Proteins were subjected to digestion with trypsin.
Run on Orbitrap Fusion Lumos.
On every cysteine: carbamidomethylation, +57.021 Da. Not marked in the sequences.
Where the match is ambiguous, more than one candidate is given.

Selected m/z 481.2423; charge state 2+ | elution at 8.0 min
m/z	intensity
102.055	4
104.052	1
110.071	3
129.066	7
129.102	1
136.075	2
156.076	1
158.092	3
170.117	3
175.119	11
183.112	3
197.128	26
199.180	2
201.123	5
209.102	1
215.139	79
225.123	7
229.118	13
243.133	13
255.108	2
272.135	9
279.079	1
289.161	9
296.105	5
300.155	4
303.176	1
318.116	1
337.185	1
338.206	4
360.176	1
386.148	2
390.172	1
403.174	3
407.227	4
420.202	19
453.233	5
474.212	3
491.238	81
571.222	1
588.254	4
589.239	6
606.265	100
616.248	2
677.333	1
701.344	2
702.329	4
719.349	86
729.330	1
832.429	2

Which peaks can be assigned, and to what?
y1 (175.119); y2 (289.161); y3 (420.202); y4 (491.238); y5 (606.265); y6 (719.349); y6 2+ (360.176); y7 (832.429); b2 (243.133); y1-NH3 (158.092); y2-NH3 (272.135); y3-NH3 (403.174); y4-NH3 (474.212); y5-H2O (588.254); y5-NH3 (589.239); y6-H2O (701.344); y6-NH3 (702.329); b2-H2O (225.123); b3-H2O (338.206); b4-H2O (453.233); a1 (102.055); a2 (215.139); internal LD-CO (201.123); internal LD (229.118); internal LDA (300.155); imm M (104.052)

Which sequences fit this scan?
EILDAMNR (prob. 99%)